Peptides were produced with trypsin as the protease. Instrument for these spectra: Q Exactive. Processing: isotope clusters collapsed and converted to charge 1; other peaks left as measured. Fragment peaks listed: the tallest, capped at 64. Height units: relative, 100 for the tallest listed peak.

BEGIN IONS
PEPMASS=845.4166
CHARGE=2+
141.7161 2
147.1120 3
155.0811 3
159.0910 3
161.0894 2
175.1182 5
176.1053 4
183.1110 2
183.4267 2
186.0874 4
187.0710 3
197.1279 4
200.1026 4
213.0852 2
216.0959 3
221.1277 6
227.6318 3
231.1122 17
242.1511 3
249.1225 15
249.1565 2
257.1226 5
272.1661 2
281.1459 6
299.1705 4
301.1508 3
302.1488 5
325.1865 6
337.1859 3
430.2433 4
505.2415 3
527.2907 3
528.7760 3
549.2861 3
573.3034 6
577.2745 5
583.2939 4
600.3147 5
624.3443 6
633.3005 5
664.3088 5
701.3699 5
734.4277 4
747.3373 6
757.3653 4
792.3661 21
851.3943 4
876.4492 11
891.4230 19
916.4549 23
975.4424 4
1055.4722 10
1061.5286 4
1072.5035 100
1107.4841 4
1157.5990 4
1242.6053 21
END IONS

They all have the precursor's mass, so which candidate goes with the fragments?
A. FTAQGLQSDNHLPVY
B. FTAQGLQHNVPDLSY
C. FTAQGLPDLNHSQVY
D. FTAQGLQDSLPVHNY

The answer is C.

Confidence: secure
Peak identities: [(186.0874, "internal-QG"), (200.1026, "internal-AQ"), (213.0852, "internal-PD"), (216.0959, "internal-SQ"), (221.1277, "a2"), (231.1122, "b2-H2O"), (249.1225, "b2"), (257.1226, "internal-AQG"), (281.1459, "y2"), (299.1705, "internal-QGL"), (301.1508, "internal-TAQ"), (302.1488, "b3-H2O"), (505.2415, "b5"), (577.2745, "internal-PDLNH"), (600.3147, "b6-H2O"), (633.3005, "y5"), (747.3373, "y6"), (975.4424, "y8"), (1055.4722, "y9-NH3"), (1072.5035, "y9"), (1242.6053, "y11")]